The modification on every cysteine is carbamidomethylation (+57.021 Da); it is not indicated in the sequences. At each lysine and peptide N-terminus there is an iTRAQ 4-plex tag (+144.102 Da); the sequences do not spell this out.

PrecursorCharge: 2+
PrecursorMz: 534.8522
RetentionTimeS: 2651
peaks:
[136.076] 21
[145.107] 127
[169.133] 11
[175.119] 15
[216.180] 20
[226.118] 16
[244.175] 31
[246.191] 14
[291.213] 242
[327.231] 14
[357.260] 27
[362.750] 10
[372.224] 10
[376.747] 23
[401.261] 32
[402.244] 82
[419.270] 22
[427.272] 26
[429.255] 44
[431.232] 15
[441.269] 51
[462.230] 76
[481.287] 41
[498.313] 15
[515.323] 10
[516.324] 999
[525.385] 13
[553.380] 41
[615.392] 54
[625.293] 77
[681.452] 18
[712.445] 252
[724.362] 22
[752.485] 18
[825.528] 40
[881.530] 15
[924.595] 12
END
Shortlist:
1) VLPVPQK - secure, 99%
Modifications: only the fixed ones
Formula: C45[13C]6H89N11[15N]2O11
Calculated monoisotopic mass: 1067.6947 Da
Mass error: -4.5 ppm
Intensity explained: 74%
Bond coverage: 6 of 6
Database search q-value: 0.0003
Measured neutral mass: 1067.690 Da
Residues whose order the peaks leave open: none
Ion assignments:
516.324: y3
712.445: y5
291.213: y1
402.244: y2-17
615.392: y4
553.380: b4
825.528: y6
401.261: y2-18
244.175: b1
357.260: b2
419.270: y2
216.180: a1
226.118: int. PQ
498.313: y3-18
525.385: a4

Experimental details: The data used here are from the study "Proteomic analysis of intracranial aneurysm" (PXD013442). The sample was prepared from Homo sapiens. The sample: material: brain vessel tissue; groups in itraq mix: control and three intracranial aneurysm subgroups (pooled). Protein cleavage by trypsin. Instrument and fragmentation method: LTQ Orbitrap, HCD.